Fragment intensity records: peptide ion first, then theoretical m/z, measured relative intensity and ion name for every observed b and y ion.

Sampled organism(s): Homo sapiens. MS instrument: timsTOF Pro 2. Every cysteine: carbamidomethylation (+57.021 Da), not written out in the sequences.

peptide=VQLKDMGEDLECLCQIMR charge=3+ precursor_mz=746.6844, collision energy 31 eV
306.159;36 [y2] 341.218;52 [b3] 386.705;12 [b7++] 419.243;88 [y3]
490.727;55 [y7++] 508.740;100 [b9++] 547.302;85 [y4] 555.249;86 [y8++]
565.282;51 [b10++] 611.791;40 [y9++] 629.803;51 [b11++] 707.333;55 [y5]
709.818;27 [b12++] 766.360;14 [b13++] 772.402;14 [b7] 820.417;51 [y6]
846.375;56 [b14++] 901.445;31 [b8] 910.405;30 [b15++] 966.947;14 [b16++]
980.447;12 [y7] 1005.959;27 [y16++] 1016.472;55 [b9] 1032.467;54 [b17++]
1109.490;67 [y8] 1129.556;44 [b10] 1222.574;12 [y9] 1258.598;25 [b11]

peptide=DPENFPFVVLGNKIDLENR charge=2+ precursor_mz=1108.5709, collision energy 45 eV
289.162;44 [y2] 418.204;75 [y3] 531.289;100 [y4] 603.241;75 [b5]
759.400;21 [y6] 946.430;56 [b8] 1001.537;67 [y8] 1045.499;21 [b9]
1058.559;75 [y9] 1270.711;62 [y11] 1613.901;50 [y14]

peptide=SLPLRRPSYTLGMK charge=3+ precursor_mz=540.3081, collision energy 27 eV
362.235;100 [b6++] 448.259;26 [y4] 586.333;40 [b10++] 661.374;12 [y11++]
671.385;59 [b12++] 709.900;66 [y12++] 712.370;11 [y6] 736.906;53 [b13++]

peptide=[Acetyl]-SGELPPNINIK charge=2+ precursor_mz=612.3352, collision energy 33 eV
187.071;57 [b2] 260.197;27 [y2] 316.114;100 [b3] 429.198;77 [b4]
487.324;31 [y4] 601.367;66 [y5] 698.420;23 [y6] 737.346;35 [b7]
795.472;48 [y7] 908.556;31 [y8]

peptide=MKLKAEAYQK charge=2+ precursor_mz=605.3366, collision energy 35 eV
373.227;100 [b3] 501.322;20 [b4] 509.272;67 [y4] 572.359;22 [b5]
638.314;53 [y5] 701.401;41 [b6] 709.352;82 [y6] 837.446;76 [y7]
935.502;22 [b8] 950.531;96 [y8] 1078.625;45 [y9]

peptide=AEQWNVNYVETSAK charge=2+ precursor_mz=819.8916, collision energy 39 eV
147.113;42 [y1] 201.087;36 [b2] 305.182;28 [y3] 329.146;100 [b3]
406.230;34 [y4] 515.225;41 [b4] 535.272;34 [y5] 629.268;16 [b5]
634.341;55 [y6] 728.336;14 [b6] 797.404;55 [y7] 842.379;15 [b7]
911.447;59 [y8] 1005.442;17 [b8] 1010.515;58 [y9] 1104.511;6 [b9]
1124.558;61 [y10] 1310.638;15 [y11] 1334.601;30 [b11] 1438.696;7 [y12]
1567.739;14 [y13]

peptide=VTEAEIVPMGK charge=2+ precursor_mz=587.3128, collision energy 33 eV
335.175;5 [y3] 432.228;100 [y4] 530.246;27 [b5] 531.296;33 [y5]
643.330;18 [b6] 644.380;48 [y6] 773.423;22 [y7] 844.460;12 [y8]
973.502;28 [y9] 1074.550;24 [y10]

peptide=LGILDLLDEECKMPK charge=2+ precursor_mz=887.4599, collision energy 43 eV
284.197;49 [b3] 375.206;100 [y3] 397.281;69 [b4] 503.301;29 [y4]
512.308;94 [b5] 625.392;57 [b6] 663.332;40 [y5] 738.476;60 [b7]
792.374;45 [y6] 853.503;36 [b8] 921.417;65 [y7] 982.546;64 [b9]
1036.444;65 [y8] 1111.588;12 [b10] 1149.528;65 [y9] 1262.612;17 [y10]
1271.619;12 [b11] 1377.639;37 [y11] 1399.714;12 [b12] 1490.723;26 [y12]
1530.754;25 [b13]

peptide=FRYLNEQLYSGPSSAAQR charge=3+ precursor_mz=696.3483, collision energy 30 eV
303.178;52 [y2] 347.687;30 [b5++] 358.688;50 [y7++] 374.215;65 [y3]
387.199;44 [y8++] 412.208;41 [b6++] 430.715;100 [y9++] 476.238;50 [b7++]
512.246;55 [y10++] 532.284;28 [y5] 532.780;29 [b8++] 614.311;7 [b9++]
619.316;40 [y6] 657.828;9 [b10++] 694.367;18 [b5] 716.369;38 [y7]
773.390;43 [y8] 823.410;40 [b6] 860.422;40 [y9] 951.468;42 [b7]
1023.485;19 [y10] 1064.552;43 [b8] 1136.569;7 [y11] 1227.616;10 [b9]
1371.669;15 [b11]

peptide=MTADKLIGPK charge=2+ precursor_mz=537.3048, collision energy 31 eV
244.166;40 [y2] 301.187;93 [y3] 414.271;47 [y4] 527.355;93 [y5]
655.450;19 [y6] 770.477;21 [y7] 841.514;100 [y8] 942.562;45 [y9]